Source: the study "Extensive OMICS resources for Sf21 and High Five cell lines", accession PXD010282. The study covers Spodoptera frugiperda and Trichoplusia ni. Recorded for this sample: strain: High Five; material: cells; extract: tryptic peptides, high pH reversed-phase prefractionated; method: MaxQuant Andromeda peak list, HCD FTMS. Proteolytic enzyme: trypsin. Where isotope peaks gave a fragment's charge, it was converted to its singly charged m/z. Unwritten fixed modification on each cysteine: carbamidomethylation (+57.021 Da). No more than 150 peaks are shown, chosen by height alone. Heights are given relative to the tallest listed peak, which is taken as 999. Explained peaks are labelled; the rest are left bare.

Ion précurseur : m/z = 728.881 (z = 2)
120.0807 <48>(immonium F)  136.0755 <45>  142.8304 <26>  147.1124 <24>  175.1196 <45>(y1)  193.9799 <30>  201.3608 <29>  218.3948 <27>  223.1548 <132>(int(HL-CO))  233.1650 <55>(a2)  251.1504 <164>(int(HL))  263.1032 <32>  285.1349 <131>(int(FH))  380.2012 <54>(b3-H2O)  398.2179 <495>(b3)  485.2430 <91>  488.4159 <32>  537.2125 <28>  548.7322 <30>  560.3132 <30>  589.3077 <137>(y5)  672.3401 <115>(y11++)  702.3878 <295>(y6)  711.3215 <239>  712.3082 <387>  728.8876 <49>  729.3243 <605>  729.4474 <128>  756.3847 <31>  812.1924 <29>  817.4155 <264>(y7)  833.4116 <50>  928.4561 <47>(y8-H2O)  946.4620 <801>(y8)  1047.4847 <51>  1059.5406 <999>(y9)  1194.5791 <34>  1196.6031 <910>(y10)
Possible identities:
- IFHLEDIATNQR (confidence 0.99)
Mods: none | Molecular formula: C64H101N19O20 | Monoisotopic mass: 1455.7470 Da | Intensity explained: 70% | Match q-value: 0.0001 | Protein's organism: Trichoplusia ni